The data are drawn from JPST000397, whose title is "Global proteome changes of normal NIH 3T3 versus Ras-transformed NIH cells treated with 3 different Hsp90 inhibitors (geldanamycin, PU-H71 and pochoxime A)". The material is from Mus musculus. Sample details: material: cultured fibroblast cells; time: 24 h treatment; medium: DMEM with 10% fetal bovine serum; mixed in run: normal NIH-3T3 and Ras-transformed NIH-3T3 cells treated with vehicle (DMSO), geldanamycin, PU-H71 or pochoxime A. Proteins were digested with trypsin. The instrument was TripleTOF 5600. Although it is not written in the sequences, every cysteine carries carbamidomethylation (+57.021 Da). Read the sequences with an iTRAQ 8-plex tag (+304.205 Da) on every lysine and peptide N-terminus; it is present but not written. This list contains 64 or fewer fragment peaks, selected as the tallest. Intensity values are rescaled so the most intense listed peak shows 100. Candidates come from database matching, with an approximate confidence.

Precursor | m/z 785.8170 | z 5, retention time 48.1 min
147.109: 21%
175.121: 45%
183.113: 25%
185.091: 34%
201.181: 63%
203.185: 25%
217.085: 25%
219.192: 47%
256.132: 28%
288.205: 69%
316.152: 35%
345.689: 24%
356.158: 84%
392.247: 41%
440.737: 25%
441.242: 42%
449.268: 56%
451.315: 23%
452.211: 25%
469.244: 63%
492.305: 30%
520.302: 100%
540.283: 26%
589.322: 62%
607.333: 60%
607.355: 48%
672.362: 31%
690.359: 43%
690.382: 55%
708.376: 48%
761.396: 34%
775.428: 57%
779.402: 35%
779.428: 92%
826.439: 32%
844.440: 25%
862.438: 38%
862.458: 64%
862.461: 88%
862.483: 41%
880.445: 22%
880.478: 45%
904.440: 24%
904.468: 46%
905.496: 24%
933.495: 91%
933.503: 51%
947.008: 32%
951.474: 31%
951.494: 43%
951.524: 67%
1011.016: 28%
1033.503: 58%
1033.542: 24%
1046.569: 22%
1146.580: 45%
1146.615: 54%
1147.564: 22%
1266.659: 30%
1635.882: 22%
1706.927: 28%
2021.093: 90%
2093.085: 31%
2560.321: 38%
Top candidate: SGASTATAVTDVPSGNLAGAGEAGKLEEVMQELR
Probability correct: 99%
Formula: C151[13C]14H278N46[15N]2O59S | Theoretical neutral mass: 3924.0360 Da | Precursor mass error: +3.2 ppm | Explained intensity: 59% | Bond coverage: 21 of 33 | Protein: Coronin-1B (Coro1b, Q9WUM3) | Organism: Mus musculus | Neutral mass: 3924.049 Da
Fragment annotation: 520.30 -> b3; 779.43 -> b6; 933.50 -> b8-H2O; 2021.09 -> y16; 356.16 -> PSGN internal; 288.21 -> y2; 862.46 -> b7-H2O; 469.24 -> PSGNL internal; 589.32 -> b4-H2O; 607.33 -> b4; 1033.50 -> y8; 775.43 -> y6; 449.27 -> b2; 690.38 -> b5-H2O; 708.38 -> b5; 904.47 -> y7; 1146.58 -> y9; 175.12 -> y1; 880.48 -> b7; 951.49 -> b8; 392.25 -> b1; 2560.32 -> y22; 316.15 -> VTD internal; 761.40 -> b6-H2O; 947.01 -> y14^2; 492.31 -> a3; 1266.66 -> b11; 1011.02 -> y16^2; 1706.93 -> y12; 540.28 -> PSGNLA internal; 1046.57 -> y17^2; 1635.88 -> y11